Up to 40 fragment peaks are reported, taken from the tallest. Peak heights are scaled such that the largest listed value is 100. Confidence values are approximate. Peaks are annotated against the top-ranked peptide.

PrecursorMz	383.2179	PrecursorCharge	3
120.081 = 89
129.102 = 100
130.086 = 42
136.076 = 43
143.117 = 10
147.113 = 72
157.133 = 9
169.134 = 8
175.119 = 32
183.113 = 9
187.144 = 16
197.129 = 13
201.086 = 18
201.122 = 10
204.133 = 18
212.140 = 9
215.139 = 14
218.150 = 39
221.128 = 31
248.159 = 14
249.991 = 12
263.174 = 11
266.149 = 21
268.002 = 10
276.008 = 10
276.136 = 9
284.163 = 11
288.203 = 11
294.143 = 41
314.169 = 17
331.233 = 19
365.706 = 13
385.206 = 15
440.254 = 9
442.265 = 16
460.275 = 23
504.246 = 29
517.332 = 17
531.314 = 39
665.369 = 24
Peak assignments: y1 = 147.113 | y2 = 218.150 | y3 = 331.233 | y4 = 460.275 | y5 = 531.314 | b2 = 276.136 | b4 = 504.246 | y1-18 = 129.102 | y1-17 = 130.086 | y2-17 = 201.122 | y4-18 = 442.265 | b2-64 = 212.140 | int EIA = 314.169 | int AELA = 385.206
Peptide call: M[Oxidation]KVEIAELAK
Confidence in the match: 0.99
Mods: oxidation on M1
Monoisotopic mass: 1146.6318 Da
Explained intensity: 46%
Bond coverage: 7 of 9
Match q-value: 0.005

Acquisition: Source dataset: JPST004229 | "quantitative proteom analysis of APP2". The sample analysed here came from Arabidopsis thaliana. Enzyme: trypsin. Spectra were recorded on Orbitrap Exploris 480 using HCD fragmentation.